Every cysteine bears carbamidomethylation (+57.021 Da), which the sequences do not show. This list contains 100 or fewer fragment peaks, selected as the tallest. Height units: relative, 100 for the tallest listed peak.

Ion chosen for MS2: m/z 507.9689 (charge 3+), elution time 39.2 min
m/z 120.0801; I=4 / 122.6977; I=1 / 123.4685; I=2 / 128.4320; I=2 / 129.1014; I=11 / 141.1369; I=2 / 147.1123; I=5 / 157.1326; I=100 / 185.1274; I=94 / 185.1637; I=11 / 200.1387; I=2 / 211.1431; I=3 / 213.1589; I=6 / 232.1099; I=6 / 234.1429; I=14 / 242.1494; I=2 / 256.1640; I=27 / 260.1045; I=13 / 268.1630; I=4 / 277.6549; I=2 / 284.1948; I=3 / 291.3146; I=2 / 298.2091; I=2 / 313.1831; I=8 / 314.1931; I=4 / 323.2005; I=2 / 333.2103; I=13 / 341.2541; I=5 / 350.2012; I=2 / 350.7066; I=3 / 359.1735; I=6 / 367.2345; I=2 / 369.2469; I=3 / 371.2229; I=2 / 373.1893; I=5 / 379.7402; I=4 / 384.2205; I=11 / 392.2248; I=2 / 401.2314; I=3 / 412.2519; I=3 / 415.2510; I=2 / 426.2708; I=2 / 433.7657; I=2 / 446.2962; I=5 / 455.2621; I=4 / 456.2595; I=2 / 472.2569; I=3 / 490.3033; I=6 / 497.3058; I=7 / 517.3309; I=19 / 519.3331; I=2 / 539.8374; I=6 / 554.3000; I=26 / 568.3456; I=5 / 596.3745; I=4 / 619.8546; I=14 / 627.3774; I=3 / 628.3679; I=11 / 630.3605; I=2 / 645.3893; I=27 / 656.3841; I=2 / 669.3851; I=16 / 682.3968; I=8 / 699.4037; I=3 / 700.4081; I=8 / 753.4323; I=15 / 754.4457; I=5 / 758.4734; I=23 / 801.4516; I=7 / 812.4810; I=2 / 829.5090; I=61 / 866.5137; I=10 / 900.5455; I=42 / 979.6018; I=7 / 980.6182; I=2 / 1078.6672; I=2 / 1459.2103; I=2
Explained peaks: 157.1326 a_2, 185.1274 b_2, 185.1637 IV-CO internal, 200.1387 AK internal, 213.1589 IV internal, 232.1099 VC-CO internal, 260.1045 VC internal, 277.6549 y_5++, 284.1948 b_3, 298.2091 LLA internal, 359.1735 VCV internal, 373.1893 IVC internal, 433.7657 y_8++, 472.2569 IVCV internal, 490.3033 y_9++, 539.8374 y_10++, 554.3000 y_5, 619.8546 y_11++, 656.3841 b_6, 669.3851 y_12++, 682.3968 y_6, 753.4323 y_7, 866.5137 y_8, 979.6018 y_9, 1078.6672 y_10
Candidates:
#1 AIVCVLLAKPGPQR (confidence 99%)
Modifications: only the fixed ones; Chemical formula: C68H120N20O17S; Precursor mass error: -0.8 ppm; Explained intensity: 48%; Observed mass: 1520.885 Da

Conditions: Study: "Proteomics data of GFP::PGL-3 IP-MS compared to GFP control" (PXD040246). Taxonomy: Caenorhabditis elegans. Experimental condition: material: embryos; treatment: heat stress (26 °C); extract: GFP-Trap immunoprecipitation. Protease: trypsin. Spectra were recorded on Orbitrap Exploris 480 using HCD fragmentation.